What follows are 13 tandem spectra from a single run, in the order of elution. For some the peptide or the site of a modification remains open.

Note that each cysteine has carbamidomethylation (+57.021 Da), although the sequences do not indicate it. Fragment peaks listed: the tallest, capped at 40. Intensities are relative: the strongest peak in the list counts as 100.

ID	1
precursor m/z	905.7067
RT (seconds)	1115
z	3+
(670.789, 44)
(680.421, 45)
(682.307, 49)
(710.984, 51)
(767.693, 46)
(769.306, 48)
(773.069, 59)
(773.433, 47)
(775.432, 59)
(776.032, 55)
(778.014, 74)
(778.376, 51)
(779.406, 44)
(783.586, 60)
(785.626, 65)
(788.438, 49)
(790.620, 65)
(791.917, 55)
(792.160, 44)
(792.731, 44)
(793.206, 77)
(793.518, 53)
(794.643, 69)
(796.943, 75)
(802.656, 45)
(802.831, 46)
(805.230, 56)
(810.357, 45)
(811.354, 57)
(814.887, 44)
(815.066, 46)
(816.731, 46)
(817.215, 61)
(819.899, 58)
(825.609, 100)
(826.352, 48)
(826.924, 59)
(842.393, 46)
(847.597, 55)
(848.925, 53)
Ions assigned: none made
Best hit: unidentified
Observed mass: 2714.098 Da

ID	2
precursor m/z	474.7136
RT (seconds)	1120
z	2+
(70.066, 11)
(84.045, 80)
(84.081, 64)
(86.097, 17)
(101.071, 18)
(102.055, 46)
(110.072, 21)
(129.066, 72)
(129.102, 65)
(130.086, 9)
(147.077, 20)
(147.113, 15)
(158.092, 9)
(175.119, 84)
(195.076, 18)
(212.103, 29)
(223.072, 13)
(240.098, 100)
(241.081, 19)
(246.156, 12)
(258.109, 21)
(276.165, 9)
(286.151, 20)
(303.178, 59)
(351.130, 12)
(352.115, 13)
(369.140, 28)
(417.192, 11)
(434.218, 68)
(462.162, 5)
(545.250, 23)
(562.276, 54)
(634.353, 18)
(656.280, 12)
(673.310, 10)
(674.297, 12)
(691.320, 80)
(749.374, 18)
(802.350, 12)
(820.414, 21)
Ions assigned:
* 84.045 = immonium E-H2O
* 101.071 = immonium Q
* 102.055 = a1
* 158.092 = y1-NH3
* 175.119 = y1
* 240.098 = b2-H2O
* 241.081 = b2-NH3
* 258.109 = b2
* 286.151 = y2-NH3
* 303.178 = y2
* 369.140 = b3-H2O
* 417.192 = y3-NH3
* 434.218 = y3
* 545.250 = y4-NH3
* 562.276 = y4
* 673.310 = y5-H2O
* 674.297 = y5-NH3
* 691.320 = y5
* 802.350 = y6-NH3
Best hit: EQEQMQR
Chance of being right: 90%
Calculated monoisotopic mass: 947.4131 Da; Explained intensity: 61%; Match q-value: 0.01; Protein's organism: Mus musculus; Observed mass: 947.413 Da

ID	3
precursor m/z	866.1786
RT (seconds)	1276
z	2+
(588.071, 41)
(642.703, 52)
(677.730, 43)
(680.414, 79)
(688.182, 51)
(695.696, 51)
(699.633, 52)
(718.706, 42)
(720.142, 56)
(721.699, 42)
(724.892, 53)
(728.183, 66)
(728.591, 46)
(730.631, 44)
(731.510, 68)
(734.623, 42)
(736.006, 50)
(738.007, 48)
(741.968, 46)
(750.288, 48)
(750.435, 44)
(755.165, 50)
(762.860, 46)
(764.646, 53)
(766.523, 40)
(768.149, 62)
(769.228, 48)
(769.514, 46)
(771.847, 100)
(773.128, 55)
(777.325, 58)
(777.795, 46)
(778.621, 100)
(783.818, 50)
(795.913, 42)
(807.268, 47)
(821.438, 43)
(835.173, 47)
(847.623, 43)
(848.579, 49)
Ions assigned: none made
Best hit: not identified
Observed mass: 1730.343 Da

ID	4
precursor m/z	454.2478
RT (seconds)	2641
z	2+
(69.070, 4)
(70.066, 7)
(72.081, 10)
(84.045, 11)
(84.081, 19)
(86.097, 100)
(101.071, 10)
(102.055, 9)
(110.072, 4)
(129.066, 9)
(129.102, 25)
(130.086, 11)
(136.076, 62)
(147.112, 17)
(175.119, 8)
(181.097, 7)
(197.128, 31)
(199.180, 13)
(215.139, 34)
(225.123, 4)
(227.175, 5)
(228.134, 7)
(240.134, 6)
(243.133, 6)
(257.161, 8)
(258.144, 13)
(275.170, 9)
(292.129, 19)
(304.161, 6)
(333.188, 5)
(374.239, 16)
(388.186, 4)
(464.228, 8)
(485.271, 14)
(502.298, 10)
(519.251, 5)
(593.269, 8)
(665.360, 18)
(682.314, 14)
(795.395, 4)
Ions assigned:
* 72.081 = immonium V
* 84.045 = immonium E-H2O
* 84.081 = immonium K-NH3
* 86.097 = immonium L/I
* 101.071 = immonium Q
* 102.055 = a1
* 129.102 = y1-H2O
* 130.086 = y1-NH3
* 136.076 = immonium Y
* 147.112 = y1
* 215.139 = a2
* 225.123 = b2-H2O
* 228.134 = int. QV
* 243.133 = b2
* 257.161 = y2-H2O
* 258.144 = y2-NH3
* 275.170 = y2
* 292.129 = int. YQ
* 333.188 = y5++
* 374.239 = y3
* 388.186 = b3-H2O
* 485.271 = y4-NH3
* 502.298 = y4
* 519.251 = int. YQVQ
* 665.360 = y5
Best hit: EIYQVQK
Chance of being right: 90%
Calculated monoisotopic mass: 906.4811 Da; Explained intensity: 77%; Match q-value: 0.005; Observed mass: 906.481 Da

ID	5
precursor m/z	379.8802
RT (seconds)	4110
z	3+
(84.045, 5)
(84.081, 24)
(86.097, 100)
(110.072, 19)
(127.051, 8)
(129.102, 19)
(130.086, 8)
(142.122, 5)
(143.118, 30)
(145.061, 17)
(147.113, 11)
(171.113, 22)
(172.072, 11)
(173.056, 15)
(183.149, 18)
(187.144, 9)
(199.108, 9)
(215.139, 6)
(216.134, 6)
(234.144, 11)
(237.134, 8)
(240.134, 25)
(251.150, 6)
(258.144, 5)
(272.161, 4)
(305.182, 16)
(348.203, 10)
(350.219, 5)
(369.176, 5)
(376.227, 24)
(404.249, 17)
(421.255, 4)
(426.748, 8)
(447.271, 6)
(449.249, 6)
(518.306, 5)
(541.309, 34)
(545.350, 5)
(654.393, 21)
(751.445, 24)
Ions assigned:
* 84.045 = immonium E-H2O
* 84.081 = immonium K-NH3
* 86.097 = immonium L/I
* 129.102 = y1-H2O
* 130.086 = y1-NH3
* 147.113 = y1
* 251.150 = y7+++
* 376.227 = y7++
* 404.249 = y4
* 426.748 = y8++
* 751.445 = y7
Best hit: ERTVTFLSGK
Chance of being right: 35%
Observed mass: 1136.619 Da

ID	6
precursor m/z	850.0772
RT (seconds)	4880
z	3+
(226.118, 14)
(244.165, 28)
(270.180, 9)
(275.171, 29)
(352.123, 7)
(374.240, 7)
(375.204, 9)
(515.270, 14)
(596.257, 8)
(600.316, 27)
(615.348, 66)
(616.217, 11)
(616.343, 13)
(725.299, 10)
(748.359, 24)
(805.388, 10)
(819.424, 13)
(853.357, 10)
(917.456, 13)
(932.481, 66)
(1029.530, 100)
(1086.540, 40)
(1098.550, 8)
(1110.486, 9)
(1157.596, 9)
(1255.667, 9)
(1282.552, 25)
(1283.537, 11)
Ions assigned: none made
Best hit: not identified
Observed mass: 2547.210 Da

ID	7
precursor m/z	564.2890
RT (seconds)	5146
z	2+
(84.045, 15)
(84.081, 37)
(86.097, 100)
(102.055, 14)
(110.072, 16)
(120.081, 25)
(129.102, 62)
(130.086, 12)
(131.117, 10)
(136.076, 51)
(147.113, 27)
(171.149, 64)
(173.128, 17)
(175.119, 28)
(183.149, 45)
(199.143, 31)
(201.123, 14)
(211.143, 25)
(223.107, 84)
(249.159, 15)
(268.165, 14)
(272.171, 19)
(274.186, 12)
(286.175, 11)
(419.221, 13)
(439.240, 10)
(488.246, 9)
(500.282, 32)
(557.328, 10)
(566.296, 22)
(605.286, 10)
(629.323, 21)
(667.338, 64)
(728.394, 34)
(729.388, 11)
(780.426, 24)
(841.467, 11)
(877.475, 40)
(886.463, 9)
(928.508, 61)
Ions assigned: none made
Best hit: unidentified
Observed mass: 1126.563 Da

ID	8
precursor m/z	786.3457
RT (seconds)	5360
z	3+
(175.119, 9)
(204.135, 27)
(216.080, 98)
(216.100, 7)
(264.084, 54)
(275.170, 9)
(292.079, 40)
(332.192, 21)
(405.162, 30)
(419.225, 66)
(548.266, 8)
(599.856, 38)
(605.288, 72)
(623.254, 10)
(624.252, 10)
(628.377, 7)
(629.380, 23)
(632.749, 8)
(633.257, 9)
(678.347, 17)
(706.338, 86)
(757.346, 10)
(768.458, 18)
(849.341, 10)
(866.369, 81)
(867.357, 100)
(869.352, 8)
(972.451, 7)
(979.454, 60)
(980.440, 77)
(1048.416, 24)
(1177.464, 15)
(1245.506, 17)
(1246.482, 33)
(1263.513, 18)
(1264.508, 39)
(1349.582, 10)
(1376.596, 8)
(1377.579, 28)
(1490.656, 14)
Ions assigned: none made
Best hit: unassigned
Observed mass: 2356.015 Da

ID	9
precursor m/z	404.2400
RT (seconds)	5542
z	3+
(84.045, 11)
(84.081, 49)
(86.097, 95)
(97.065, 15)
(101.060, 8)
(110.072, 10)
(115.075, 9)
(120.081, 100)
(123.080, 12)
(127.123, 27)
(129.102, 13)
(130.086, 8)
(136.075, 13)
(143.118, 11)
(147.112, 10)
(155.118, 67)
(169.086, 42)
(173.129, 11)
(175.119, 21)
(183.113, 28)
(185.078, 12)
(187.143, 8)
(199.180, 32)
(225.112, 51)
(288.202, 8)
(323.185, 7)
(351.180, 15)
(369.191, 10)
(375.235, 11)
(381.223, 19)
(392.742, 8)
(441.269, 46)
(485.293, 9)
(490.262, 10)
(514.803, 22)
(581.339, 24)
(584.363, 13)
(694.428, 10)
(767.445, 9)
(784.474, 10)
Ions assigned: none made
Best hit: none found
Observed mass: 1209.698 Da

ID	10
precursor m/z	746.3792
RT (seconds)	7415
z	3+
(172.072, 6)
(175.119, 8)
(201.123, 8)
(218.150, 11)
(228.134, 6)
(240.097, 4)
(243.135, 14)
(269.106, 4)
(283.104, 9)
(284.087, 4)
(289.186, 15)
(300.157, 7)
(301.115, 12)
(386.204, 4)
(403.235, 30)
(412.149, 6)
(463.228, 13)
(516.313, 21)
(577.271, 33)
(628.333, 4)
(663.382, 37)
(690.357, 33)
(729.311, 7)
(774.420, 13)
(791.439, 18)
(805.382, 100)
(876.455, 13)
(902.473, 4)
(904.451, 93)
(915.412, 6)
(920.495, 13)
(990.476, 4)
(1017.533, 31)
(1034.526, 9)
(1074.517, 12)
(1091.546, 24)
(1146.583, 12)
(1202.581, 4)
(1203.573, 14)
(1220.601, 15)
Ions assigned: none made
Best hit: no reliable match
Observed mass: 2236.116 Da

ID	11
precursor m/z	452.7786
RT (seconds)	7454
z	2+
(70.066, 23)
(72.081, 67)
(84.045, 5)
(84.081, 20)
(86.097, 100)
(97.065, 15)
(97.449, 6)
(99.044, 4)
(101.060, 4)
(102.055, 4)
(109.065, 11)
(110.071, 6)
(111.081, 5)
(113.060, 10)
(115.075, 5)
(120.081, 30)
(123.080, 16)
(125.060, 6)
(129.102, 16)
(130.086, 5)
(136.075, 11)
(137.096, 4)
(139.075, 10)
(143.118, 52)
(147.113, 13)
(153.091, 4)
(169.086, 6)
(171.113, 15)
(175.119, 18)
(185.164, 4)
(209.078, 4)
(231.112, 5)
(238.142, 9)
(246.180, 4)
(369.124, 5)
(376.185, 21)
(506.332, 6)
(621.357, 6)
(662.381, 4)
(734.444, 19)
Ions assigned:
* 72.081 = immonium V
* 84.081 = immonium K-NH3
* 86.097 = immonium L/I
* 120.081 = immonium F
* 129.102 = y1-H2O
* 130.086 = y1-NH3
* 143.118 = a2
* 147.113 = y1
* 171.113 = b2
* 246.180 = y2
* 376.185 = int. IDF
* 506.332 = y4
* 621.357 = y5
* 734.444 = y6
Best hit: AVIDFLVK
Chance of being right: 90%
Calculated monoisotopic mass: 903.5430 Da; Explained intensity: 64%; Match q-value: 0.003; Observed mass: 903.543 Da

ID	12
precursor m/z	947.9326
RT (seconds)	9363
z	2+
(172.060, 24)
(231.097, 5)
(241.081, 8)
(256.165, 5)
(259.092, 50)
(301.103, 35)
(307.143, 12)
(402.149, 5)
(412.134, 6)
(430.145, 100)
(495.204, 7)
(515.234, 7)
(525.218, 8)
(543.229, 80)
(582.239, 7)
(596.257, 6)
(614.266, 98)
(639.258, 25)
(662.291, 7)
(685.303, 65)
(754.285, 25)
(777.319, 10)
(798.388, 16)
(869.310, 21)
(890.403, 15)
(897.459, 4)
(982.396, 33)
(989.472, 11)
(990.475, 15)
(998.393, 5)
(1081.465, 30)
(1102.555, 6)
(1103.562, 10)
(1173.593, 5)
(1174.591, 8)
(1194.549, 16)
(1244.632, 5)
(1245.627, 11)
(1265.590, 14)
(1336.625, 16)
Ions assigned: none made
Best hit: unidentified
Observed mass: 1893.851 Da

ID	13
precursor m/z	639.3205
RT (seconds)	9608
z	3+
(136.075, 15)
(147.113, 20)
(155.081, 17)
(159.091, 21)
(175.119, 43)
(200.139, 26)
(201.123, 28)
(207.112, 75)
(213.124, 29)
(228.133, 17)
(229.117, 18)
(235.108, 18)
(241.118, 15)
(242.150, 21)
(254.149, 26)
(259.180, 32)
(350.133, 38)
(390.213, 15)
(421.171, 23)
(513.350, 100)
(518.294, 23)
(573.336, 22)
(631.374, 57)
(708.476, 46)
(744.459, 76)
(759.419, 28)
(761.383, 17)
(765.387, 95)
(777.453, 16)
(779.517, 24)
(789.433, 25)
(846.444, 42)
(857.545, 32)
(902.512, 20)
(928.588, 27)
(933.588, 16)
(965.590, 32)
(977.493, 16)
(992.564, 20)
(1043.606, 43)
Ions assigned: none made
Best hit: no confident match
Observed mass: 1914.940 Da

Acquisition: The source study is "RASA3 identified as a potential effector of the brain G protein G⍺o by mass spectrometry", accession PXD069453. The sample material stems from Mus musculus. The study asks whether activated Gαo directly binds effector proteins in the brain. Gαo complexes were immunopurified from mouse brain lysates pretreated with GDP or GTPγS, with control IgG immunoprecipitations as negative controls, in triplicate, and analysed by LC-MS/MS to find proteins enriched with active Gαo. Sample details: material: whole brain lysate immunoprecipitate; treatment: anti-Gαo IP, GTPγS; dose: 100 µM nucleotide; extract: gel plug in-gel tryptic digest. The sample was digested using trypsin. Recorded on Q Exactive Plus.